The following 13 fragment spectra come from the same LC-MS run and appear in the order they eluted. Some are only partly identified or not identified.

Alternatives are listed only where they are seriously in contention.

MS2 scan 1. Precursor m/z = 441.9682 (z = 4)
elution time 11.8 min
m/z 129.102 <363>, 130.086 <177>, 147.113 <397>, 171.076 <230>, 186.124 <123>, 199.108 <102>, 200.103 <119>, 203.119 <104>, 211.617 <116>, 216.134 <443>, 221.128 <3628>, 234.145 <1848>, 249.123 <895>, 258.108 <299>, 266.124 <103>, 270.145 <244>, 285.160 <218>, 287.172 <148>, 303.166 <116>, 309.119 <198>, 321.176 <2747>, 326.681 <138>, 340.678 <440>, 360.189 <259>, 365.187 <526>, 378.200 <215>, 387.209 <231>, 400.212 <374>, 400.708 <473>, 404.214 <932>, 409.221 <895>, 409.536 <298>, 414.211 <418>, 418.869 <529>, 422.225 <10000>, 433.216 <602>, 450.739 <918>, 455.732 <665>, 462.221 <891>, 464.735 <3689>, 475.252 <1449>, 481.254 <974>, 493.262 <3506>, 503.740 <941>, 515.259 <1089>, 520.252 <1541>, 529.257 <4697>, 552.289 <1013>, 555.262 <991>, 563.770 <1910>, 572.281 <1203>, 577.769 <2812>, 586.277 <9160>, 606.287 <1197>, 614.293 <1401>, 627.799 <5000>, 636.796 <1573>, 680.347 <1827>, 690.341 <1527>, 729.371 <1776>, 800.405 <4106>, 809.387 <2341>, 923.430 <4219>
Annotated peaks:
147.113 y1
234.145 y2
321.176 y3
422.225 y4
211.617 y4 2+
493.262 y5
249.123 b2
729.371 b6
365.187 b6 2+
800.405 b7
400.708 b7 2+
464.735 b8 2+
529.257 b9 2+
586.277 b10 2+
636.796 b11 2+
129.102 y1-H2O
130.086 y1-NH3
216.134 y2-H2O
303.166 y3-H2O
404.214 y4-H2O
475.252 y5-H2O
690.341 y7-H2O
455.732 b8-H2O 2+
520.252 b9-H2O 2+
577.769 b10-NH3 2+
627.799 b11-H2O 2+
221.128 a2
200.103 int AQ
258.108 int QE
266.124 int GHA
287.172 int TK[Carbamidomethyl]
481.254 int TK[Carbamidomethyl]GH
Possible identities:
- TFTK[Carbamidomethyl]GHAQENTATSSK (low, 40%)
- TFTKGH[Carbamidomethyl]AQENTATSSK (very low, 25%)
- [Carbamidomethyl]-TFTKGHAQENTATSSK (very low, 10%)

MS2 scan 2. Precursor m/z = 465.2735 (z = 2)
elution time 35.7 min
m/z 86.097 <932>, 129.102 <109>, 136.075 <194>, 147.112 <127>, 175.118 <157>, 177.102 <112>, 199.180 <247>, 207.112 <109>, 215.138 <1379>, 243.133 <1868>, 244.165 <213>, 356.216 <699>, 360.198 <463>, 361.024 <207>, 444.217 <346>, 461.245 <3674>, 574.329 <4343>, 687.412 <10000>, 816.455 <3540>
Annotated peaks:
175.118 y1
360.198 y3
461.245 y4
574.329 y5
687.412 y6
816.455 y7
243.133 b2
356.216 b3
444.217 y4-NH3
215.138 a2
86.097 imm L/I
Possible identities:
- LELITGQR (high, 99%)

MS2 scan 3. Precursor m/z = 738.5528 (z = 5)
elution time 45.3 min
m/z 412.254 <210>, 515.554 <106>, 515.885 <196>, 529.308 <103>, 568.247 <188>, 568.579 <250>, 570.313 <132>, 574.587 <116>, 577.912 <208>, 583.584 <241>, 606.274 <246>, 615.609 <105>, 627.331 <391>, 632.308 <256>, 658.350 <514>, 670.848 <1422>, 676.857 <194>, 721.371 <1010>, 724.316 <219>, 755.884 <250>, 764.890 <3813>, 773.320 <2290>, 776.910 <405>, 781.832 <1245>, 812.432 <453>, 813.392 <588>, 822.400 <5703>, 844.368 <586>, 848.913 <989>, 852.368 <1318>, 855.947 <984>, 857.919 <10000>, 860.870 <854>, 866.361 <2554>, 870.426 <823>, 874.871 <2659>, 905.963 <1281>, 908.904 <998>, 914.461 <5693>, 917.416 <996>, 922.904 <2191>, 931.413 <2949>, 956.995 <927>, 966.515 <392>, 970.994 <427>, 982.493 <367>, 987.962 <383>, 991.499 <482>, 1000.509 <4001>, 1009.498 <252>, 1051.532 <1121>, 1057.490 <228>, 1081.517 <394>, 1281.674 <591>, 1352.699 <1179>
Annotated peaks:
529.308 y5
658.350 y6
870.426 y8
570.313 y10 2+
627.331 y11 2+
670.848 y12 2+
721.371 y13 2+
764.890 y14 2+
822.400 y15 2+
857.919 y16 2+
914.461 y17 2+
970.994 y18 2+
724.316 b11 2+
781.832 b12 2+
874.871 b13 2+
583.584 b13 3+
931.413 b14 2+
987.962 b15 2+
1009.498 y9-NH3
755.884 y14-H2O 2+
813.392 y15-H2O 2+
848.913 y16-H2O 2+
773.320 b12-NH3 2+
866.361 b13-NH3 2+
922.904 b14-NH3 2+
Possible identities:
- QDFNH[Carbamidomethyl]VHHHHTDWIIADSTSNIRPDELSGPR (very low, 5%)
- QDFNHVH[Carbamidomethyl]HHHTDWIIADSTSNIRPDELSGPR (very low, 5%)
- QDFNHVHH[Carbamidomethyl]HHTDWIIADSTSNIRPDELSGPR (very low, 5%)
- QDFNHVHHH[Carbamidomethyl]HTDWIIADSTSNIRPDELSGPR (very low, 5%)

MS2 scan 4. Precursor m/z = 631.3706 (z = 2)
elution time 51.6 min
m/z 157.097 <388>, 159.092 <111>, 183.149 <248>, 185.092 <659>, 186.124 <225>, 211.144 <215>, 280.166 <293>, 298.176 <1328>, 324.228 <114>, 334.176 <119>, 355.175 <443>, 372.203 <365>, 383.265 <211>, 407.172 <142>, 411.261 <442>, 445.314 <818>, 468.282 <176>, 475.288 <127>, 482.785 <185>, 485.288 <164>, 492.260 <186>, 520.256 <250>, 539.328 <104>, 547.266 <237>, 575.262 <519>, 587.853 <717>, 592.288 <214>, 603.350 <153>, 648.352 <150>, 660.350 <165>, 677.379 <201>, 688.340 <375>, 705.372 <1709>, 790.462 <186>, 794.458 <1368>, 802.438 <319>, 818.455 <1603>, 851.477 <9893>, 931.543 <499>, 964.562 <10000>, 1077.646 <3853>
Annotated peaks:
445.314 y3
794.458 y5
851.477 y6
964.562 y7
482.785 y7 2+
1077.646 y8
539.328 y8 2+
587.853 y9 2+
185.092 b2
298.176 b3
411.261 b4
468.282 b5
186.124 y1-H2O
280.166 b3-H2O
157.097 a2
383.265 a4
183.149 int PI-CO
211.144 int PI
324.228 int PIL
334.176 int LGY
407.172 int GYW
520.256 int LGYW
159.092 imm W
Possible identities:
- SPILGYWKIK[Carbamidomethyl] (very low, 35%)
- SPILGYWK[Carbamidomethyl]IK (very low, 35%)

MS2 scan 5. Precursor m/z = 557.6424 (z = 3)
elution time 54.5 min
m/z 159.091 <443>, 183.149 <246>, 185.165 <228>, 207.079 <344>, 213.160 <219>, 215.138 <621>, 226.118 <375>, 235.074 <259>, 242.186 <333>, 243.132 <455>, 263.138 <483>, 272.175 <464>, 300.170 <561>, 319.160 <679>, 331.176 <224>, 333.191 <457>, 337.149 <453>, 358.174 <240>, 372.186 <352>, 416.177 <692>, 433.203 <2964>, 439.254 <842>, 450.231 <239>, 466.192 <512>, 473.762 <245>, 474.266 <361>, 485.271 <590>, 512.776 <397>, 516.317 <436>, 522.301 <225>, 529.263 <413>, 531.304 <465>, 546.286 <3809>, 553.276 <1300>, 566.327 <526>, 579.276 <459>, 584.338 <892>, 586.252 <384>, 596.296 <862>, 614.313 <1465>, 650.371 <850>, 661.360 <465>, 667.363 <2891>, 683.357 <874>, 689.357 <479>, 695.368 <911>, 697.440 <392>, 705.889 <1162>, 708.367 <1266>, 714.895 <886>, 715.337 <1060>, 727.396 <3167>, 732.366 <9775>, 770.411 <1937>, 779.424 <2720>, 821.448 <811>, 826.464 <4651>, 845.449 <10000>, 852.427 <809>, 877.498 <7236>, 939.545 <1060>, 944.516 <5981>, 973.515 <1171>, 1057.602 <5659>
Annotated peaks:
319.160 y3
433.203 y4
546.286 y5
732.366 y6
845.449 y7
944.516 y8
1057.602 y9
650.371 y11 2+
714.895 y12 2+
243.132 b2
614.313 b5
727.396 b6
826.464 b7
939.545 b8
416.177 y4-NH3
529.263 y5-NH3
715.337 y6-NH3
358.174 y6-NH3 2+
705.889 y12-H2O 2+
770.411 y13-H2O 2+
596.296 b5-H2O
215.138 a2
185.165 int LV-CO
213.160 int LV
272.175 int IW-CO
300.170 int IW
372.186 int EGK[Carbamidomethyl]
485.271 int EGK[Carbamidomethyl]L
159.091 imm W
Possible identities:
- IEEGK[Carbamidomethyl]LVIWINGDK (medium, 70%)

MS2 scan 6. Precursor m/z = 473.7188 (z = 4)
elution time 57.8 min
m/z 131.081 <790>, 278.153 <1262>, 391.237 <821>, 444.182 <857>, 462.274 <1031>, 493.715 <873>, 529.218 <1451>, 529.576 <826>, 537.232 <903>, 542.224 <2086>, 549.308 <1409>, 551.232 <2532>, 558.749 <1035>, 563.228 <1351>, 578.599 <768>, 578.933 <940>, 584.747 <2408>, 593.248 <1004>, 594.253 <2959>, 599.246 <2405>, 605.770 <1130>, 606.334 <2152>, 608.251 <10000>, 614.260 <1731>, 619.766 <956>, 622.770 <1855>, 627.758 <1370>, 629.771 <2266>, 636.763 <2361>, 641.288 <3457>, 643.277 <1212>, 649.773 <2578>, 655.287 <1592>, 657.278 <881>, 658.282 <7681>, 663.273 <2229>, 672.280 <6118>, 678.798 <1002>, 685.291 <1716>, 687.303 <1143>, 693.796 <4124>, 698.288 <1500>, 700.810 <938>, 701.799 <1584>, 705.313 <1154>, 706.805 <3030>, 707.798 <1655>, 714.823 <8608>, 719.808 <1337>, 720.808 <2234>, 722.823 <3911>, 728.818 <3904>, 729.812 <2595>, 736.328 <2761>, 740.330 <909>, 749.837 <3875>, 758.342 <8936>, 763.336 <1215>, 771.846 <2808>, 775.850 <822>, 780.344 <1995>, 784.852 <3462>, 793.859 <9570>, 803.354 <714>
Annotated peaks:
278.153 y2
391.237 y3
462.274 y4
549.308 y5
687.303 y13 2+
722.823 y14 2+
758.342 y15 2+
793.859 y16 2+
678.798 y13-NH3 2+
784.852 y16-H2O 2+
131.081 a2
Possible identities:
- SAFAAAEQTVSNAGSAIMK, carrying a calcium ion in place of two protons (+37.947 Da) at an undetermined site (fairly high, 90%)

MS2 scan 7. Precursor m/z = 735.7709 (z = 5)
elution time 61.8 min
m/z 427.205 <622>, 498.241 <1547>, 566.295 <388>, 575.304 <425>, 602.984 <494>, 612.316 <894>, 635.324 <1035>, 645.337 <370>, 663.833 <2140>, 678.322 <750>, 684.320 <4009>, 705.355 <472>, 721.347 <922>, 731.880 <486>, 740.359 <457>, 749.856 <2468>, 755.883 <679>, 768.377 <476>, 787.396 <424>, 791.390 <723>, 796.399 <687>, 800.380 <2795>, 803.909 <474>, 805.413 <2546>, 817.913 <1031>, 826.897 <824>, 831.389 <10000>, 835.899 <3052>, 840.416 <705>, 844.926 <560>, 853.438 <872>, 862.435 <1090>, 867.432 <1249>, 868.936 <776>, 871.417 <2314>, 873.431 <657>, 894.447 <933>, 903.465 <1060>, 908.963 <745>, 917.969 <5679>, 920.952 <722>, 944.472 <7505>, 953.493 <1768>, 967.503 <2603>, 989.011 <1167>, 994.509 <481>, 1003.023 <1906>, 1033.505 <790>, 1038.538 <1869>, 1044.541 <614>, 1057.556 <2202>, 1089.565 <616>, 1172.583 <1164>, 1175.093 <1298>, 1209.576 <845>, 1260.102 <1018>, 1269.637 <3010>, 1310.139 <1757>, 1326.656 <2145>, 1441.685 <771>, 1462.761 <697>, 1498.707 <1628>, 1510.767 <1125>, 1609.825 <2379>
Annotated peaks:
427.205 y3
498.241 y4
684.320 y5
831.389 y6
944.472 y7
1057.556 y8
1172.583 y9
1269.637 y10
635.324 y10 2+
1326.656 y11
663.833 y11 2+
1441.685 y12
721.347 y12 2+
1498.707 y13
749.856 y13 2+
800.380 y14 2+
835.899 y15 2+
871.417 y16 2+
920.952 y17 2+
1033.505 y19 2+
566.295 b5
1462.761 b12
731.880 b12 2+
1609.825 b13
805.413 b13 2+
917.969 b15 2+
612.316 b15 3+
967.503 b16 2+
645.337 b16 3+
1003.023 b17 2+
1038.538 b18 2+
1175.093 b21 2+
873.431 b24 3+
826.897 y15-H2O 2+
908.963 b15-H2O 2+
994.509 b17-NH3 2+
Possible identities:
- VTVEHPDKLEEK[Carbamidomethyl]FPQVAATGDGPDIIFWAHDR (very low, 25%)
- VTVEHPDK[Carbamidomethyl]LEEKFPQVAATGDGPDIIFWAHDR (very low, 25%)
- VTVEHPD[Carbamidomethyl]KLEEKFPQVAATGDGPDIIFWAHDR (very low, 5%)
- VTVEH[Carbamidomethyl]PDKLEEKFPQVAATGDGPDIIFWAHDR (very low, 5%)

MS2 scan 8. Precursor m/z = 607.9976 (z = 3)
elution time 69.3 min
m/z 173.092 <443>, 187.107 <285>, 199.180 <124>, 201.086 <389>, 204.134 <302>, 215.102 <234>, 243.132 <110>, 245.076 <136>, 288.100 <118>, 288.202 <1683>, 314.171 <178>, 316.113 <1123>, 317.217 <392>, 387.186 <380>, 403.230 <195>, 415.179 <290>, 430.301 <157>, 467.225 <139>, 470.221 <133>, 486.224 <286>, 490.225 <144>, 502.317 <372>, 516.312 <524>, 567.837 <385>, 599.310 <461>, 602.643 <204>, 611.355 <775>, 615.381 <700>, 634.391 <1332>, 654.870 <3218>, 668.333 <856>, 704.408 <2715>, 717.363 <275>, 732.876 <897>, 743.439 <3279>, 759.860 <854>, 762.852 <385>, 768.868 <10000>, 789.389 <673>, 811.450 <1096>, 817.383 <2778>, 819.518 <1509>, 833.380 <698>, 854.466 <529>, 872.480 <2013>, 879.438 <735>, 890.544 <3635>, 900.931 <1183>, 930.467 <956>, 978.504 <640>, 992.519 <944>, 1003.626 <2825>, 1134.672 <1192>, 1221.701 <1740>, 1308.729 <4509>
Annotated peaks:
204.134 y2
317.217 y3
430.301 y4
634.391 y6
890.544 y8
1003.626 y9
502.317 y9 2+
1134.672 y10
567.837 y10 2+
1221.701 y11
611.355 y11 2+
1308.729 y12
654.870 y12 2+
704.408 y13 2+
811.450 y15 2+
201.086 b2
316.113 b3
415.179 b4
187.107 y2-NH3
173.092 a2
387.186 a4
215.102 int DV
245.076 int ED
314.171 int DVV
Possible identities:
- AEDVVSSMLAK[Carbamidomethyl]GFILGK (medium, 75%)

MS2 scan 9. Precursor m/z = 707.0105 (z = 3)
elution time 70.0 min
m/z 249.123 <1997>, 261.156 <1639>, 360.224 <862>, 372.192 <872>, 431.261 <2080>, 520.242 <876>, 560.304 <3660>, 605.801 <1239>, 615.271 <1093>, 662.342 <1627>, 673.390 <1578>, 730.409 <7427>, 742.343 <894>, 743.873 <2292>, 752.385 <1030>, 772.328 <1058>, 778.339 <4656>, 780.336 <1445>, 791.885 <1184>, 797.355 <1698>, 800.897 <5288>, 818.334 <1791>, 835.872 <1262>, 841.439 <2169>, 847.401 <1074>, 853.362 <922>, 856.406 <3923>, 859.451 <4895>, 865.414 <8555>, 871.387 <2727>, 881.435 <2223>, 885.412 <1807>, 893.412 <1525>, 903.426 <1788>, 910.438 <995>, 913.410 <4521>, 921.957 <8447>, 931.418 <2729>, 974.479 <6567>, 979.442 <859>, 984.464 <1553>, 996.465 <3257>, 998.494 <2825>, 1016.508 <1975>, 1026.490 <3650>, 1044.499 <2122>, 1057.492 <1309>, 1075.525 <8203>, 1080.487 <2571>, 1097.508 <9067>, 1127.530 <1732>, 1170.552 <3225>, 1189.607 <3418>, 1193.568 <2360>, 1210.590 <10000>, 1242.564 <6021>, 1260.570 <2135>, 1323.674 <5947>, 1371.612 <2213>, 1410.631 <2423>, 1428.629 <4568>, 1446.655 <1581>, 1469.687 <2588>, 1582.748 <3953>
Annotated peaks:
261.156 y2
360.224 y3
431.261 y4
560.304 y5
673.390 y6
730.409 y7
859.451 y8
996.465 y9
1097.508 y10
1210.590 y11
605.801 y11 2+
1323.674 y12
662.342 y12 2+
743.873 y13 2+
800.897 y14 2+
865.414 y15 2+
921.957 y16 2+
1260.570 b10
841.439 y8-H2O
979.442 y9-NH3
1080.487 y10-NH3
1193.568 y11-NH3
791.885 y14-H2O 2+
856.406 y15-H2O 2+
372.192 b3-H2O
615.271 b5-H2O
778.339 b6-H2O
1242.564 b10-H2O
1371.612 b11-H2O
1428.629 b12-H2O
249.123 a2
520.242 int LENY
Possible identities:
- EFLENYLLTDEGLEAVNK + a sodium ion in place of a proton (+21.982 Da) (site open) (fairly high, 90%)

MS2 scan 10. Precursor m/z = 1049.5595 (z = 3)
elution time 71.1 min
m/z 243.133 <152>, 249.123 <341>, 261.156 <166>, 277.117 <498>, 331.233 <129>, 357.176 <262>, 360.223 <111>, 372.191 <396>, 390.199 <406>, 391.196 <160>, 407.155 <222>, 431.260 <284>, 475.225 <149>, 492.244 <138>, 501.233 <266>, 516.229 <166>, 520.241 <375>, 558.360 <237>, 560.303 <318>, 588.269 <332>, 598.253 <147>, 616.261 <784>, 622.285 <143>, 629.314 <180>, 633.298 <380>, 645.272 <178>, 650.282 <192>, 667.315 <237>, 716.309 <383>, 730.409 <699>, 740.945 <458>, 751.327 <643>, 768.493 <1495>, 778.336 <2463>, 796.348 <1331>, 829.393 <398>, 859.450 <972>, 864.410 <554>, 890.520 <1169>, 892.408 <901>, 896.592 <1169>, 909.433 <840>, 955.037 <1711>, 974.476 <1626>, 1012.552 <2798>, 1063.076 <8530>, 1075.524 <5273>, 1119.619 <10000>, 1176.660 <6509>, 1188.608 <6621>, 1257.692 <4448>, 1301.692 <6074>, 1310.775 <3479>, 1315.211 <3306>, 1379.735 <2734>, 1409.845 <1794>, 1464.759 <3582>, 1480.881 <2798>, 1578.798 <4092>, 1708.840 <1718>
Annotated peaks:
331.233 y3
558.360 y6
768.493 y8
896.592 y9
1310.775 y12
1409.845 y13
1480.881 y14
740.945 y14 2+
890.520 y17 2+
955.037 y18 2+
1012.552 y19 2+
1063.076 y20 2+
1119.619 y21 2+
1257.692 y23 2+
277.117 b2
390.199 b3
796.348 b6
909.433 b7
372.191 b3-H2O
501.233 b4-H2O
616.261 b5-NH3
778.336 b6-H2O
892.408 b7-NH3
249.123 a2
243.133 int LE
357.176 int LEN
391.196 int NYL
407.155 int ENY
520.241 int LENY
Possible identities:
- EFLENYLLTDEGLEAVNK[Carbamidomethyl]DKPLGAVALK (low, 60%)
- EFLENYLLTDEGLEAVNKD[Carbamidomethyl]KPLGAVALK (very low, 15%)

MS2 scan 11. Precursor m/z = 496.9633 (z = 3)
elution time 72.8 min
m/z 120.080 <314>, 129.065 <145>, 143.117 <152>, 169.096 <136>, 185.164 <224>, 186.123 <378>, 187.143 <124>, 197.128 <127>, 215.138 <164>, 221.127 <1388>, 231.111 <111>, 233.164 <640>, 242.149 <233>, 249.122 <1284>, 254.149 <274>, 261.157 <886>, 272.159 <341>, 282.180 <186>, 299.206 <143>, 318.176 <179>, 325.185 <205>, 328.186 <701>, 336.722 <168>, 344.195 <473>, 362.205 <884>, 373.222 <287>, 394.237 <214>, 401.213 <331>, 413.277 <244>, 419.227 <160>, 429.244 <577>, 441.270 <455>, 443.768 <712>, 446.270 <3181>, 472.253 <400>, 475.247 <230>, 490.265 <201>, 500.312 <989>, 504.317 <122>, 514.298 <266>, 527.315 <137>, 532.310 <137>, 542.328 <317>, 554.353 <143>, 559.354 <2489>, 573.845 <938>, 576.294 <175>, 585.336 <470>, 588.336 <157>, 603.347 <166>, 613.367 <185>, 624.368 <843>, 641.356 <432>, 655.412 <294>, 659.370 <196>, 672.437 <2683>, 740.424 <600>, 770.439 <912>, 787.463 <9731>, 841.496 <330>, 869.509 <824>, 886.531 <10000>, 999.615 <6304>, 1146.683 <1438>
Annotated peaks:
318.176 y2
446.270 y3
559.354 y4
672.437 y5
336.722 y5 2+
787.463 y6
394.237 y6 2+
886.531 y7
443.768 y7 2+
999.615 y8
500.312 y8 2+
1146.683 y9
573.845 y9 2+
624.368 y10 2+
129.065 b2
242.149 b3
490.265 b5
603.347 b6
186.123 y1-H2O
429.244 y3-NH3
542.328 y4-NH3
655.412 y5-NH3
770.439 y6-NH3
869.509 y7-NH3
325.185 b4-H2O
472.253 b5-H2O
585.336 b6-H2O
187.143 int LT-CO
197.128 int LT-H2O
215.138 int LT
221.127 int TF-CO
231.111 int TF-H2O
233.164 int FL-CO
249.122 int TF
254.149 int GLT-H2O
261.157 int FL
272.159 int GLT
328.186 int LVD
344.195 int LTF-H2O
362.205 int LTF
419.227 int GLTF
441.270 int LVDL
120.080 imm F
Possible identities:
- AGLTFLVDLIKNK[Carbamidomethyl] (low, 50%)
- AGLTFLVDLIK[Carbamidomethyl]NK (very low, 20%)

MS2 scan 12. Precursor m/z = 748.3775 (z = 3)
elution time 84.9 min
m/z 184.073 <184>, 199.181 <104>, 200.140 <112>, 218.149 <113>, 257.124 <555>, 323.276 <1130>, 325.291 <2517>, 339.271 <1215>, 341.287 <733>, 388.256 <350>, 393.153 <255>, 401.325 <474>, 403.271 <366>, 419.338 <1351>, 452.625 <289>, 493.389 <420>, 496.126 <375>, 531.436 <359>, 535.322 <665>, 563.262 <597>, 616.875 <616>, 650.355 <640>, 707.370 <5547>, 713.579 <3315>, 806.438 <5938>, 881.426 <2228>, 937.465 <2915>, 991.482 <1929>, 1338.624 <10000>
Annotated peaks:
218.149 y2
388.256 y4
535.322 y5
650.355 y6
707.370 y7
806.438 y8
937.465 y17 2+
257.124 b3
991.482 b9
1338.624 b12
200.140 y2-H2O
Possible identities:
- AANILLDEEFEAVVGDFGLAK, carrying a sodium ion in place of a proton (+21.982 Da) at an undetermined site (fairly high, 90%)

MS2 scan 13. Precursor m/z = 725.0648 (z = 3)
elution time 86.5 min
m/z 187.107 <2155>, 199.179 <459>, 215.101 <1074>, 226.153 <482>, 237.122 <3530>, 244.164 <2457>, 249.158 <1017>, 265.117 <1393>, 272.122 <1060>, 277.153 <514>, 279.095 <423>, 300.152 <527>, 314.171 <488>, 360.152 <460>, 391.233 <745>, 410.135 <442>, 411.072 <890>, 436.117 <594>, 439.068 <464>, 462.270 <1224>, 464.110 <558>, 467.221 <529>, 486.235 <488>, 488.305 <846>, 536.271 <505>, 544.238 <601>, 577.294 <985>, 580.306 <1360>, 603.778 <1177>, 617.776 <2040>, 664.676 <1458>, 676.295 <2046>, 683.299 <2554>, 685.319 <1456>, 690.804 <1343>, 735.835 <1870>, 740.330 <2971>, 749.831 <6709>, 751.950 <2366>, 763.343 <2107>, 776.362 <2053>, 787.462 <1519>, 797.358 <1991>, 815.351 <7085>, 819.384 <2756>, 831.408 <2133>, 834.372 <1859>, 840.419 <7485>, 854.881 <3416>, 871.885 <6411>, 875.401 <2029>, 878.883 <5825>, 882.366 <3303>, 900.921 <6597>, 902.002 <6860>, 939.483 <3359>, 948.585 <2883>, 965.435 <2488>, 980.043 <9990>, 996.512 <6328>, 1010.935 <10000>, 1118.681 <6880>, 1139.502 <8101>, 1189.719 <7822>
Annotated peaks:
488.305 y4
948.585 y8
1118.681 y10
1189.719 y11
751.950 y14 2+
787.462 y15 2+
902.002 y17 2+
980.043 y19 2+
215.101 b2
272.122 b3
187.107 a2
Possible identities:
- DVGVDNAGAK[Carbamidomethyl]AGLTFLVDLIK (low, 40%)

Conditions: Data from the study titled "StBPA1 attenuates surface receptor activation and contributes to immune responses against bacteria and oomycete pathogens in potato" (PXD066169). Species: Solanum tuberosum. GST-StBPA incubated with MBP-StBAK1 kinase domain (30°C, 40 min); FASP digestion with DTT/IAM and trypsin; nanoAcquity nanoLC on a C18 column with a 65 min gradient; Q Exactive, data-dependent top-10 MS/MS. The digest was prepared with trypsin. Instrument = Q Exactive.